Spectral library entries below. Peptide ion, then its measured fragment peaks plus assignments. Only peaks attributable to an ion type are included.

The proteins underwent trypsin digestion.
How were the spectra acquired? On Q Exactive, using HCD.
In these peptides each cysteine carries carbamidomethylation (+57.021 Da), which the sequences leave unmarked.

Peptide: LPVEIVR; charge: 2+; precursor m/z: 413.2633
70.066;999 "imm P"
72.082;42 "imm V"
86.097;205 "imm L/I"
175.119;121 "y1"
183.149;522 "a2"
211.144;177 "b2"
257.160;44 "y2-NH3"
274.185;28 "y2"
387.272;40 "y3"
516.315;44 "y4"
615.384;378 "y5"
Match probability: 0.95

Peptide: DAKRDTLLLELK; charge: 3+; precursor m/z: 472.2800
102.056;175 "imm E"
129.102;999 "y1-H2O"
130.086;605 "y1-NH3"
147.113;725 "y1"
159.076;402 "a2"
260.197;614 "y2"
356.218;76 "internal LLE"
371.230;178 "y3-H2O"
389.241;169 "y3"
502.315;208 "y4"
513.798;74 "b9++"
614.885;77 "y10++"
615.411;280 "y5"
800.426;85 "b7"
913.505;170 "b8"
Match probability: 0.99